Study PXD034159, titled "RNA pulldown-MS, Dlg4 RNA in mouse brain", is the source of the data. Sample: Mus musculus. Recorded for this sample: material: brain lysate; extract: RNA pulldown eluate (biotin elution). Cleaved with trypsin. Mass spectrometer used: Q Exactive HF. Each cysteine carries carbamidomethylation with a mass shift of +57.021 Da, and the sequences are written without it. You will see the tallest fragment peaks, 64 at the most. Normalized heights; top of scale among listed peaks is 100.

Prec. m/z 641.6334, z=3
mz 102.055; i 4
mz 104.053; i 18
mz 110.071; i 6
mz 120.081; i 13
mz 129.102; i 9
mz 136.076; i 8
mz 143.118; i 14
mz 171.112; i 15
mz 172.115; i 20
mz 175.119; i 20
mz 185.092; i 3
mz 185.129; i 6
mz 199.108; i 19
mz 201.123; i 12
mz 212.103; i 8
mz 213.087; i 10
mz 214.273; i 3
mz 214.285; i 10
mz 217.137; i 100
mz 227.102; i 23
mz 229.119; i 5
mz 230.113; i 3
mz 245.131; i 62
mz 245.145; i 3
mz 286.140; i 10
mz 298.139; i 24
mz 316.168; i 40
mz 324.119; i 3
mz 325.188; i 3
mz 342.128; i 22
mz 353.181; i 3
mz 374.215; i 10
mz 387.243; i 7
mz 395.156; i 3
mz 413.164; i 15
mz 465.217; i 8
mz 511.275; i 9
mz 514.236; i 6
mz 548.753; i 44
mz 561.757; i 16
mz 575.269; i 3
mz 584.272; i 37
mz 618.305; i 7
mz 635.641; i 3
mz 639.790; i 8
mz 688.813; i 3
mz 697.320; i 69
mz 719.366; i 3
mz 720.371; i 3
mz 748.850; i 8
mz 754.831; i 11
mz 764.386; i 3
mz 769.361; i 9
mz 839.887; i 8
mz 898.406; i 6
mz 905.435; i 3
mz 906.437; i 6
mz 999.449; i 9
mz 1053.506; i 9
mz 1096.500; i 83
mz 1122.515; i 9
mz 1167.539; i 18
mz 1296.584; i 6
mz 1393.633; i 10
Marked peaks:
mz,ion
175.119,y1
374.215,y3
511.275,y4
769.361,y6
898.406,y7
999.449,y8
1096.500,y9
548.753,y9++
1167.539,y10
584.272,y10++
1296.584,y11
1393.633,y12
697.320,y12++
754.831,y13++
839.887,y15++
245.131,b2
316.168,b3
575.269,y10-H2O++
639.790,y11-H2O++
688.813,y12-NH3++
906.437,b9-H2O
217.137,a2
143.118,int(AV-CO)
171.112,int(AV)
185.092,int(DP-CO)
185.129,int(LA)
199.108,int(PT)
213.087,int(DP)
227.102,int(PE)
286.140,int(AVD)
298.139,int(PEA)
324.119,int(DPE-H2O)
342.128,int(DPE)
413.164,int(DPEA)
102.055,imm E
104.053,imm M
110.071,imm H
Top hit: MLAVDPEAPTEEEHAQR (high)
PTMs: none
Intensity explained: 80%
Bonds covered: 13 of 16
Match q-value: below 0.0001
From protein: Inositol-trisphosphate 3-kinase A (Itpka, Q8R071)
Species: Mus musculus
Measured neutral mass: 1921.878 Da